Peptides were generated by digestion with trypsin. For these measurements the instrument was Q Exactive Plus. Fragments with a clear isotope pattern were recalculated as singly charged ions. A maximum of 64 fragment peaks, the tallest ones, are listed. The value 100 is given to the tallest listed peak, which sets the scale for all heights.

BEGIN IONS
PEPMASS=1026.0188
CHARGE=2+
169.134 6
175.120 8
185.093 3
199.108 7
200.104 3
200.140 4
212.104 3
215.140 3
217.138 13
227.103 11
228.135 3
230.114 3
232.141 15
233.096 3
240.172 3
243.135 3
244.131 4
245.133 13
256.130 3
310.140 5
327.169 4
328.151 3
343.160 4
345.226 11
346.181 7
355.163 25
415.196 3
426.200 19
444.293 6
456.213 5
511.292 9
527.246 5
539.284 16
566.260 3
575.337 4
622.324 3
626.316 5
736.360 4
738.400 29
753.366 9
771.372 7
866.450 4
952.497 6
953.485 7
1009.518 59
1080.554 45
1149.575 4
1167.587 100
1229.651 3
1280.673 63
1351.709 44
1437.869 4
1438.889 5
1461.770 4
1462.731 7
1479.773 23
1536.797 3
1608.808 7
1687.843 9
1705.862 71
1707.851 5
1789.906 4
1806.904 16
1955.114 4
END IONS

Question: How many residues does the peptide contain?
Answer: The peptide has 19 residues.

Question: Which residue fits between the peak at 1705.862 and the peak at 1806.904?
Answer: Gap of 101.042 observed, consistent with residue mass 101.048 for threonine (T).

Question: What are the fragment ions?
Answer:
* 1167.587 = y11
* 1705.862 = y16
* 1280.673 = y12
* 1009.518 = y9
* 1080.554 = y10
* 1351.709 = y13
* 738.400 = y6
* 355.163 = PEQ internal
* 1479.773 = y14
* 426.200 = PEQA internal
* 539.284 = PEQAL internal
* 1806.904 = y17
* 232.141 = y2
* 245.133 = b2
* 217.138 = a2
* 227.103 = PE internal
* 345.226 = y3
* 1687.843 = y16-18
* 753.366 = b7-18
* 175.120 = y1
* 199.108 = TP internal
* 1608.808 = y15
* 346.181 = b3
* 953.485 = b9-18
* 1462.731 = y14-17
* 771.372 = b7
* 444.293 = y4
* 952.497 = y8
* 310.140 = TPE-18 internal
* 456.213 = TPEQ internal
* 626.316 = PEQALS internal
* 343.160 = AGVD internal
* 575.337 = y5
* 1461.770 = y14-18
* 866.450 = b8-18
* 1149.575 = y11-18
* 200.104 = QA internal
* 233.096 = MT internal
* 228.135 = AGV internal
* 328.151 = TPE internal

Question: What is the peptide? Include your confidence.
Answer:
#1 IMTPEQALSAGVDYMVIGR (confidence 0.99)

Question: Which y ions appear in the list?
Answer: y1, y2, y3, y4, y5, y6, y8, y9, y10, y11, y12, y13, y14, y15, y16 and y17.

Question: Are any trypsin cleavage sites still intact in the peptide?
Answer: Zero.

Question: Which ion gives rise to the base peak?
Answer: The peak at m/z 1167.587 is the ion y11, which here means the last 11 residues (SAGVDYMVIGR), charge 1+.

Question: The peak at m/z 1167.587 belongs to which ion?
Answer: mz=1167.587; ion=y11; description=the last 11 residues (SAGVDYMVIGR), charge 1+